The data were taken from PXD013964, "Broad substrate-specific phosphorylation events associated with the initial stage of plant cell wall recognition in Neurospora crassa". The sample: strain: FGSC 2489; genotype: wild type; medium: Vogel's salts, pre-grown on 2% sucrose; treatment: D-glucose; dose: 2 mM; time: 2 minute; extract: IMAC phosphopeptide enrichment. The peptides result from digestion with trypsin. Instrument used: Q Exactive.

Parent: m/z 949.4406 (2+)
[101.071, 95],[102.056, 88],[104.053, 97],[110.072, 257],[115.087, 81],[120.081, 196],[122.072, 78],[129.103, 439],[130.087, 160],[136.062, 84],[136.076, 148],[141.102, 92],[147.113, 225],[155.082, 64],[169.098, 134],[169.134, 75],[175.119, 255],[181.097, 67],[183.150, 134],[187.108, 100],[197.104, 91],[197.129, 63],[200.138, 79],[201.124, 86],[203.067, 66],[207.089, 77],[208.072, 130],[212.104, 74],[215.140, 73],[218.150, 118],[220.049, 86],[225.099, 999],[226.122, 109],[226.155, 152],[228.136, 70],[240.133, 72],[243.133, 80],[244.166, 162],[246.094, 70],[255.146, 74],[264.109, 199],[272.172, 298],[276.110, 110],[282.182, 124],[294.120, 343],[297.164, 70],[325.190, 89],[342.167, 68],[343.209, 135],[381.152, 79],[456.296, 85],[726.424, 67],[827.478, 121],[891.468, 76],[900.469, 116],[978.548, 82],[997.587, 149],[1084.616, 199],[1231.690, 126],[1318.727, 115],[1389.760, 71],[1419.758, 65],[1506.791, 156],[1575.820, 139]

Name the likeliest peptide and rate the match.
SHS[Phospho]STSFSGLTNGVLAPR - very likely

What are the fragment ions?
175.12 y1; 272.17 y2; 343.21 y3; 456.30 y4; 726.42 y7; 827.48 y8; 997.59 y10; 1084.62 y11; 1231.69 y12; 1318.73 y13; 1419.76 y14; 1506.79 y15; 225.10 b2; 255.15 y2-NH3; 1575.82 y16-H3PO4; 207.09 b2-H2O; 294.12 b3-H3PO4; 381.15 b4-H3PO4; 197.10 a2; 900.47 parent-H3PO4(2+); 141.10 internal AP-CO; 169.10 internal AP; 197.13 internal LT-H2O; 215.14 internal LT; 282.18 internal LAP; 110.07 imm H; 120.08 imm F